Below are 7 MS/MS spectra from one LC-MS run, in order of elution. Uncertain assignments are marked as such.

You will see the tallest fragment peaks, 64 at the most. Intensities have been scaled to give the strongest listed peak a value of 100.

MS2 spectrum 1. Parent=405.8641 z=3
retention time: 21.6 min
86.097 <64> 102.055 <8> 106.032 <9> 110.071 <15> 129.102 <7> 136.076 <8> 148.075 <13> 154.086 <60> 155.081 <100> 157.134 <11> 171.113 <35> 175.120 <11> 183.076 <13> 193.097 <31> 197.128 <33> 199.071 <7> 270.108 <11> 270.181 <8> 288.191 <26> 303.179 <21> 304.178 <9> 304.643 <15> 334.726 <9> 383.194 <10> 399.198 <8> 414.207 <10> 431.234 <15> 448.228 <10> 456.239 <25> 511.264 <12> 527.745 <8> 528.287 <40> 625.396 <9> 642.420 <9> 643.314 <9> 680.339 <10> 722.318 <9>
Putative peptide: no reliable match

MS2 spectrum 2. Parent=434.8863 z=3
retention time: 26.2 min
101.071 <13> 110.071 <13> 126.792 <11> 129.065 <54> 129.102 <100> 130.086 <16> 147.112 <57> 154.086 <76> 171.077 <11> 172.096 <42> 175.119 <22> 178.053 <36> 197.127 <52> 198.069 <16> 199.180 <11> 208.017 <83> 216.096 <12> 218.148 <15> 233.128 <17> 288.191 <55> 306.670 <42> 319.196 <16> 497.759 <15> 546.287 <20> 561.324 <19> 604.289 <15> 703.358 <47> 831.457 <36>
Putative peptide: unidentified

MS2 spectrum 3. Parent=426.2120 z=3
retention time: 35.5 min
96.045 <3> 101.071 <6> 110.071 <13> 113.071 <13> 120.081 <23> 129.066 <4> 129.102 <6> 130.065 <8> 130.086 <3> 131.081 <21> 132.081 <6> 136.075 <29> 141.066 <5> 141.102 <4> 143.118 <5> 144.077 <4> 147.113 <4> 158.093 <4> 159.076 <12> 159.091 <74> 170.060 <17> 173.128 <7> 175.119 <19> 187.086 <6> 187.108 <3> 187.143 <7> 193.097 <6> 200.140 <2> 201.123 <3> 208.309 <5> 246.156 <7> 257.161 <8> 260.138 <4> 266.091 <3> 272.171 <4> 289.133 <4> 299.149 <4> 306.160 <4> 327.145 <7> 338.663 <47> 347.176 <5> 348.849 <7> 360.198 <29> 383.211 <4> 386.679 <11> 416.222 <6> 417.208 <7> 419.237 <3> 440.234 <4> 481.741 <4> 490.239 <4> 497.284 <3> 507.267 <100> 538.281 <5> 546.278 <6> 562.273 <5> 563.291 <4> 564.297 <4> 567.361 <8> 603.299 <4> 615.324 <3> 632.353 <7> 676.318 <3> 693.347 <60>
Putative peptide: no reliable match

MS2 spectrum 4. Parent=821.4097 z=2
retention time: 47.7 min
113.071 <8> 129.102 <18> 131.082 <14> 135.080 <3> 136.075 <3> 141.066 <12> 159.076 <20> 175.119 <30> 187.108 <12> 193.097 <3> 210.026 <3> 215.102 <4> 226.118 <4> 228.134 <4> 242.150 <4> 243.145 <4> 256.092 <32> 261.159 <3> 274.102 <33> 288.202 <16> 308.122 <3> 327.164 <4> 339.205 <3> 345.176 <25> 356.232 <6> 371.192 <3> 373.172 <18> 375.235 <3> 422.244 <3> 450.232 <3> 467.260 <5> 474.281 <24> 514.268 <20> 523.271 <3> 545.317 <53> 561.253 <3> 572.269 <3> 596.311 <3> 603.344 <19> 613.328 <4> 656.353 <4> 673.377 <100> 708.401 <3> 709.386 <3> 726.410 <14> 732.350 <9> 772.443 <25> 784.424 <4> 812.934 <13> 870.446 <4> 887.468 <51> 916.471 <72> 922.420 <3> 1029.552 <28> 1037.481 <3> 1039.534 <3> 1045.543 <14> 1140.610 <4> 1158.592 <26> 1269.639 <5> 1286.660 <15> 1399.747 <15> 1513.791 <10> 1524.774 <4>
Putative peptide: unassigned

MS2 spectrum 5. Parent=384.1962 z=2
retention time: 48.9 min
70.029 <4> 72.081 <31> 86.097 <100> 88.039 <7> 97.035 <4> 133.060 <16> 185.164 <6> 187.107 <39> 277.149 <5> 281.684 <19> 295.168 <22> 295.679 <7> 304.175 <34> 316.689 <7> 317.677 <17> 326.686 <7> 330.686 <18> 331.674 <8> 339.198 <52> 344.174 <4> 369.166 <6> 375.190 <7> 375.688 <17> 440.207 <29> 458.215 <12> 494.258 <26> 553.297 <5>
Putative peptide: not identified

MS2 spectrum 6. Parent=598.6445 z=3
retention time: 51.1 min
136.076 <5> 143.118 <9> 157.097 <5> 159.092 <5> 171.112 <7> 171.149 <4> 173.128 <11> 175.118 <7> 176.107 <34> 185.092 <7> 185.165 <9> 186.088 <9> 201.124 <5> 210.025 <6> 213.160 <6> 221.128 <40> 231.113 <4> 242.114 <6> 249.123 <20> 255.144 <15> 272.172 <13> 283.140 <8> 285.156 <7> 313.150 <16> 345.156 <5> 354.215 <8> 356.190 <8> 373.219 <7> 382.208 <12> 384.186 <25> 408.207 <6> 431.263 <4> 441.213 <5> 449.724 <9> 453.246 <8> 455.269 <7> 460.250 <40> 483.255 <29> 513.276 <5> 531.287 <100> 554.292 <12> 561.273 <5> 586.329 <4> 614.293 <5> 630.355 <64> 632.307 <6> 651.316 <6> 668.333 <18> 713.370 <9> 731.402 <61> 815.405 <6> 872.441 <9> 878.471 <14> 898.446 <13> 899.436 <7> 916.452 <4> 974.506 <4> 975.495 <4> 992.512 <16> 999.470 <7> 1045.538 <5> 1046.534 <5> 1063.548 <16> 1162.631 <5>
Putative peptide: FTPSGAAVANFTVASTPR - probable, 85%
Molecular formula: C80H124N22O25
Bond coverage: 12 of 17
Assignments: 143.118 (internal AV-CO), 157.097 (internal PS-CO), 171.112 (internal AV), 173.128 (internal TV-CO), 175.118 (y_1), 185.092 (internal PS), 186.088 (internal AN), 201.124 (internal TV), 221.128 (a_2), 231.113 (b_2-H2O), 242.114 (internal PSG), 249.123 (b_2), 255.144 (y_2-NH3), 272.172 (y_2), 285.156 (internal VAN), 313.150 (internal PSGA), 356.190 (y_3-NH3), 373.219 (y_3), 384.186 (internal PSGAA), 460.250 (y_4), 483.255 (internal PSGAAV), 513.276 (y_5-H2O), 531.287 (y_5), 614.293 (b_7-H2O), 630.355 (y_6), 632.307 (b_7), 731.402 (y_7), 815.405 (y_17-NH3++), 878.471 (y_8), 898.446 (b_10-H2O), 916.452 (b_10), 974.506 (y_9-H2O), 975.495 (y_9-NH3), 992.512 (y_9), 1045.538 (y_10-H2O), 1046.534 (y_10-NH3), 1063.548 (y_10), 1162.631 (y_11)

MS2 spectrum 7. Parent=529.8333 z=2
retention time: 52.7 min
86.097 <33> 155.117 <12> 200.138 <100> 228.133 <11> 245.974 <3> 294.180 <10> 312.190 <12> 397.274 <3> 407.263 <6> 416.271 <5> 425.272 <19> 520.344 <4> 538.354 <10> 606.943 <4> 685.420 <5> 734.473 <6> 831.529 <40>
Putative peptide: no confident match

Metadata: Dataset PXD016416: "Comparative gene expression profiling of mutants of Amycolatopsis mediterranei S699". This sample is of Amycolatopsis mediterranei S699 origin. Digestion was done with trypsin. Spectra were acquired on Q Exactive.